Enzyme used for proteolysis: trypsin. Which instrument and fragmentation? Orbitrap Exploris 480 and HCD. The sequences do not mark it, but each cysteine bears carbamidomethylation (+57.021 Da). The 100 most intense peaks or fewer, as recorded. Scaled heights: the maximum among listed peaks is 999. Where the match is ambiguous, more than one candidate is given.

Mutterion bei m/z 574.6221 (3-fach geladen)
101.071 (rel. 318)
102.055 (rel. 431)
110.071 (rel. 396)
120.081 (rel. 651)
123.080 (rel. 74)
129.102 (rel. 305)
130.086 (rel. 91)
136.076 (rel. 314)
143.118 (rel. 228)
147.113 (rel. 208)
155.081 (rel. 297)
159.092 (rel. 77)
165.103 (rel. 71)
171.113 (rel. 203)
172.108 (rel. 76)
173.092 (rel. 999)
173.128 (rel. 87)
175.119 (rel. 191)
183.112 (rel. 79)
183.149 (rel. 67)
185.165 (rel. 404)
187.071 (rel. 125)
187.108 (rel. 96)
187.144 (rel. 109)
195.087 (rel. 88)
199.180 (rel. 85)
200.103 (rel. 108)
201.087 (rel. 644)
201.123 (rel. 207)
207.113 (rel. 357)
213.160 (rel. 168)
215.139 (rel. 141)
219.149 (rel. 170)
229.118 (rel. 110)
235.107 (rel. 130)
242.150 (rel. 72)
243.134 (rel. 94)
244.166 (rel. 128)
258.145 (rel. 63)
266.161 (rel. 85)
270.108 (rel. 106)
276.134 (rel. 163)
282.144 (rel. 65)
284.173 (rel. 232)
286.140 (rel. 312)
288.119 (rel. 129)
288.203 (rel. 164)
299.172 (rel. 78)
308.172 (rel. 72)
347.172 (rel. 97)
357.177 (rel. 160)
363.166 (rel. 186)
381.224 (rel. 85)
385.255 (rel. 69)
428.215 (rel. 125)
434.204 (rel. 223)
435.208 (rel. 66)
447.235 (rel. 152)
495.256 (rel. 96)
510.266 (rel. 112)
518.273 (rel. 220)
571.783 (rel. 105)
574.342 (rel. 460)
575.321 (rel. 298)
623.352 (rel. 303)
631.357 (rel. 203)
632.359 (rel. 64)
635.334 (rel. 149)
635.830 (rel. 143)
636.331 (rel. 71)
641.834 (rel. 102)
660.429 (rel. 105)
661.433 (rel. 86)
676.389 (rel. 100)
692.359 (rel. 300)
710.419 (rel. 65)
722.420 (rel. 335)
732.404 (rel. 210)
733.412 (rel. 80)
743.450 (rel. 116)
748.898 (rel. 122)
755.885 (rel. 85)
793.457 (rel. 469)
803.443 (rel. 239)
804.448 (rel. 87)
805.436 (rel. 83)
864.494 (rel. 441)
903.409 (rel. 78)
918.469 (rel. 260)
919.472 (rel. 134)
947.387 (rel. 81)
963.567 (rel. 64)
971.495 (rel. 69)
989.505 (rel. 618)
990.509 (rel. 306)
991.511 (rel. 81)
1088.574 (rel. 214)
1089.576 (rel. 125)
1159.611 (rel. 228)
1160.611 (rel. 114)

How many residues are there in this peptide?
The peptide is 16 residues long.

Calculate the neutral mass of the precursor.
The expression (m/z − 1.00728) × 3 evaluates to 1720.844 Da.

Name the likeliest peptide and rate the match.
AESFQAVADATLAYHK (almost certain)

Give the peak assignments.
immonium Q: 101.071
immonium E: 102.055
immonium H: 110.071
immonium F: 120.081
y1-H2O: 129.102
y1-NH3: 130.086
immonium Y: 136.076
y1: 147.113
a2: 173.092
b2: 201.087
int AVA: 242.150
y2-H2O: 266.161
b3-H2O: 270.108
y2: 284.173
int VAD: 286.140
b3: 288.119
int QAV: 299.172
int FQA: 347.172
int AVAD: 357.177
int SFQ: 363.166
int SFQA: 434.204
int SFQA 13C: 435.208
y3: 447.235
y9^2: 495.256
y4: 518.273
y5: 631.357
y5 13C: 632.359
y12-H2O^2: 635.334
y12-H2O^2 13C: 635.830
y12-H2O^2 13C2: 636.331
y6: 732.404
y6 13C: 733.412
y7: 803.443
y7 13C: 804.448
y8: 918.469
y8 13C: 919.472
y9-H2O: 971.495
y9: 989.505
y9 13C: 990.509
y9 13C2: 991.511
y10: 1088.574
y10 13C: 1089.576
y11: 1159.611
y11 13C: 1160.611

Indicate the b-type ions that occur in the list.
b2 and b3.

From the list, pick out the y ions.
y1, y2, y3, y4, y5, y6, y7, y8, y9, y10 and y11.